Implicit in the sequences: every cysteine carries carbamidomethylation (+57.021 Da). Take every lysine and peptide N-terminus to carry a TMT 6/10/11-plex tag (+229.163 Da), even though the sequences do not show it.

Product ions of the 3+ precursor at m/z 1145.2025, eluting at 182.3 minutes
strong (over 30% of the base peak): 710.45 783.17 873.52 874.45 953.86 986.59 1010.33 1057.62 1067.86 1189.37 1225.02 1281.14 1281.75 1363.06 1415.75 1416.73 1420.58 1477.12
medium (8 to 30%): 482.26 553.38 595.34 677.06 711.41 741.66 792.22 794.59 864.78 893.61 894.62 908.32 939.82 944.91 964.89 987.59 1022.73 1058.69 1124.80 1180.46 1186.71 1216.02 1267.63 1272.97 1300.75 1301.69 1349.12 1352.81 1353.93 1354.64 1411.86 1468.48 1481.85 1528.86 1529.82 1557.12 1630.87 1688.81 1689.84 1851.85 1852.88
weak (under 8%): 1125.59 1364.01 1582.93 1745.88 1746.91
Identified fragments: 482.26: y3 +CFR; 595.34: y4 +I; 710.45: y5 +D; 873.52: y6 +Y; 986.59: y7 +L; 1057.62: y8 +A; 1186.71: y9 +E; 1300.75: y10 +N; 1415.75: y11 +D; 1528.86: y12 +I; 1688.81: y13 +C; 1851.85: y14 +Y; 553.38: b3 +SVH; 794.59: b5 +QL; 893.61: b6 +V; 1022.73: b7 +E; 1352.81: b10 +NTD; 677.06: b10(2+); 1481.85: b11 +E; 741.66: b11(2+); 1582.93: b12 +T; 792.22: b12(2+); 1745.88: b13 +Y; 953.86: b14(2+) +C; 1010.33: b15(2+) +I; 1067.86: b16(2+) +D; 1124.80: b17(2+) +N; 1189.37: b18(2+) +E; 1225.02: b19(2+) +A; 1281.14: b20(2+) +L; 1363.06: b21(2+) +Y; 1420.58: b22(2+) +D; 1477.12: b23(2+) +I; 1557.12: b24(2+) +C; 1353.93: b21-H2O(2+); 711.41: y5 isotope; 874.45: y6 isotope; 894.62: b6 isotope; 987.59: y7 isotope; 1058.69: y8 isotope; 1301.69: y10 isotope; 1416.73: y11 isotope; 1529.82: y12 isotope; 1689.84: y13 isotope; 1746.91: b13 isotope; 1852.88: y14 isotope
Sequence: SVHQLVENTDETYCIDNEALYDICFR 99%
Chemical formula: C145[13C]4H226N37[15N]O51S2
Theoretical neutral mass: 3432.5805 Da
Bond coverage: 19 of 25
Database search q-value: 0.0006
Neutral mass: 3432.586 Da
Stretches of unproven order: S1-H3, Q4-L5, N8-D10, F25-R26

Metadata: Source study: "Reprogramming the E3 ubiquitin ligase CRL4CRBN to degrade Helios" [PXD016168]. The sample analysed here came from Homo sapiens. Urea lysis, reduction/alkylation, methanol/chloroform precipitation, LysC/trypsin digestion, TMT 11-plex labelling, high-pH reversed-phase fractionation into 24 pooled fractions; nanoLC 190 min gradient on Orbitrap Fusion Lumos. The sample: run type: fraction series; strain: Jurkat; material: cells; health: T-cell acute lymphoblastic leukemia cell line; time: 4 hours; tmt channels: vehicle (DMSO) x3, ALV1 1 µM, ALV2 1 µM; fraction: 19. Proteins were digested with trypsin. Spectra were acquired by CID fragmentation; the instrument was Orbitrap Fusion Lumos. Low-resolution MS/MS; allow 0.5 m/z on fragment masses.